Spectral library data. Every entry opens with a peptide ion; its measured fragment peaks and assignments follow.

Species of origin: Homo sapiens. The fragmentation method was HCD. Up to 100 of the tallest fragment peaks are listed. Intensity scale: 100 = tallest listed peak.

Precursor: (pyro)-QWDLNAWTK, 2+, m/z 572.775
84.045 3 a1
84.081 8 immonium K-NH3
86.097 100 immonium L/I
88.040 6 immonium D
92.570 1
101.071 6 immonium Q
104.053 1
120.081 8
129.102 14 y1-H2O
130.065 31
130.086 11 y1-NH3
132.081 8
147.113 19 y1
153.066 3
159.092 16 immonium W
166.086 3
173.129 1
183.113 1
186.088 2 internal NA
186.124 2
187.087 10
188.070 2
197.129 6
199.108 3
200.140 3 internal LN-CO
201.123 15 internal DL-CO
205.098 1
225.124 1
227.175 4
228.134 3 internal LN
229.118 10 internal DL
230.149 4 y2-H2O
244.092 1
248.160 27 y2
255.171 16
258.123 1 internal AW
270.124 29 a2
280.108 9 b2-H2O
288.134 1 internal WT
296.088 3
298.118 22 b2
299.172 2 internal LNA
332.229 3
342.201 1
343.162 5 internal DLN
353.181 1
370.197 17
372.166 4 internal NAW
373.678 2
385.150 1 a3
413.146 22 b3
414.198 5 internal DLNA
416.227 1 y3-H2O
418.266 5
419.260 7
434.241 14 y3
444.236 5
445.253 2
455.287 1
468.209 5
483.280 6
498.233 4
501.796 1
505.276 18 y4
530.289 2
531.349 4
548.306 12
563.328 4
602.289 5 y5-NH3
619.319 33 y5
630.288 2
661.387 17
696.364 4
702.456 3
711.309 9 b6
715.378 2 y6-NH3
732.403 9 y6
746.348 4
774.473 10
777.417 6
830.403 4 y7-NH3
847.429 13 y7
871.486 1
888.443 1
889.501 17
918.497 2
Probability: 99%

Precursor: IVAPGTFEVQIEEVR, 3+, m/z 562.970
120.081 100 immonium F
129.102 25
130.086 16
133.086 17
136.076 24
141.102 9
143.118 10
147.113 26
155.081 14
157.134 9
158.092 12 y1-NH3
169.097 7
171.113 10
173.128 11
175.119 63 y1
183.113 19
185.129 11
185.165 66 a2
186.123 8
197.128 15
198.148 7
199.180 33
201.123 53
207.112 9
211.107 9
213.159 52 b2
215.139 23
221.128 25
227.175 12
228.134 18
229.118 19
231.097 7
233.165 13
238.118 19 internal PGT-H2O
243.134 21
248.103 9
249.124 18
256.127 19 internal PGT
260.195 7
261.159 23
262.140 8
272.170 8
274.119 8
274.187 44 y2
277.117 14
284.196 8 b3
288.203 9
303.175 7
317.123 20
378.204 13 y6-H2O²⁺
395.154 13
403.235 21
413.161 9
416.260 12
430.208 9
460.252 14
492.232 8
498.249 10
504.242 9 internal FEVQ
514.221 10
515.777 21
517.271 8
521.306 9 b6-H2O
526.247 7
529.344 14
532.276 66 y4
550.291 8
572.320 13
600.384 27
603.275 12
607.836 27
623.314 22
631.300 9
645.356 90 y5
665.323 21
666.339 15
672.355 22
676.348 19
686.385 10 b7
687.379 10
694.351 30
702.347 10
713.469 11
728.901 22
729.399 23
738.380 9
755.403 13 y6-H2O
756.390 27 y6-NH3
759.368 9
773.414 62 y6
778.410 9 y14-H2O²⁺
789.429 10
815.432 18 b8
872.482 34 y7
876.465 11
881.455 7
913.558 11
1001.523 15 y8
1025.463 9
1148.602 9 y9
Probability: 99%

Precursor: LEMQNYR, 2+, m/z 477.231
136.076 2 immonium Y
149.075 2
152.107 1
158.093 1 y1-NH3
167.082 2
170.118 1
175.120 7 y1
197.129 3
215.085 1
215.140 50 a2
243.084 3
243.112 1
243.135 29 b2
250.120 1
260.107 4 internal MQ
281.641 1
321.157 2 y2-NH3
338.184 6 y2
338.648 1
347.654 1 y5-NH3²⁺
356.167 4 y5²⁺
371.140 1
374.144 2
397.137 2
418.174 1
435.200 4 y3-NH3
452.227 17 y3
459.219 2
495.838 1
545.252 1
546.235 2
562.277 2 y4-H2O
563.259 7 y4-NH3
580.286 28 y4
676.285 2
694.302 4 y5-NH3
711.326 100 y5
822.358 7 y6-H2O
840.369 36 y6
Probability: 99%